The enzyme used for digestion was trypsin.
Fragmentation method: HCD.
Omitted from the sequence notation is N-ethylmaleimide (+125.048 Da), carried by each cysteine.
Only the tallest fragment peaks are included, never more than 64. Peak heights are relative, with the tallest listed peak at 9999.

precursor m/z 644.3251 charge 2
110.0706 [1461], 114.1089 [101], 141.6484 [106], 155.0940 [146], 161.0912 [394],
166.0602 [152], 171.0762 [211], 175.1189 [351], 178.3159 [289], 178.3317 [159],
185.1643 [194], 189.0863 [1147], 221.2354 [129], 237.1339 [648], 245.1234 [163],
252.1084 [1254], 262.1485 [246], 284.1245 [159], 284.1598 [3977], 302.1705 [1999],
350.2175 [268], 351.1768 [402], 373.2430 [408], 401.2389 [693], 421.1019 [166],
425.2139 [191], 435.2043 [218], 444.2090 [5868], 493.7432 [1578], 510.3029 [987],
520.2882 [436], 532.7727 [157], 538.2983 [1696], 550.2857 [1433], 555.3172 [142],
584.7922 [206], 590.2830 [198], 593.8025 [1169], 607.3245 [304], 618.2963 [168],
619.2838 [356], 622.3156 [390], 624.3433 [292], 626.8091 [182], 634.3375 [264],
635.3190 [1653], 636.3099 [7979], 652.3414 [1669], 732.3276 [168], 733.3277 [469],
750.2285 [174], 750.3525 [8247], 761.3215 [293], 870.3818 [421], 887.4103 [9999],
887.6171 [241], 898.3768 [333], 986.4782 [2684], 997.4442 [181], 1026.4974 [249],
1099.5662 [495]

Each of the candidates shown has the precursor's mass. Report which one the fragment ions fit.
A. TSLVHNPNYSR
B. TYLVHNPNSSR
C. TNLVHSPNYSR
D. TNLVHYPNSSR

TSLVHNPNYSR, option A. b and y ions matched in the spectrum: 18 for A, 4 for B, 7 for C and 4 for D.

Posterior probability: 99%
Ion assignments: 887.4103 = y(7); 750.3525 = y(6); 636.3099 = y(5); 444.2090 = y(7)^2+; 284.1598 = b(3)-H2O; 986.4782 = y(8); 302.1705 = b(3); 538.2983 = b(5); 652.3414 = b(6); 635.3190 = prec-H2O^2+; 493.7432 = y(8)^2+; 110.0706 = imm. H; 550.2857 = y(9)^2+; 252.1084 = int. HN; 593.8025 = y(10)^2+; 189.0863 = b(2); 510.3029 = a(5); 401.2389 = b(4); 237.1339 = int. VH; 1099.5662 = y(9); 733.3277 = y(6)-NH3; 520.2882 = b(5)-H2O; 870.3818 = y(7)-NH3; 373.2430 = a(4); 351.1768 = int. VHN; 161.0912 = a(2); 619.2838 = y(5)-NH3; 175.1189 = y(1); 624.3433 = a(6); 350.2175 = int. LVH; 1026.4974 = b(9); 262.1485 = y(2); 435.2043 = y(7)-H2O^2+; 171.0762 = b(2)-H2O; 584.7922 = y(10)-H2O^2+; 425.2139 = y(3); 618.2963 = y(5)-H2O; 245.1234 = y(2)-NH3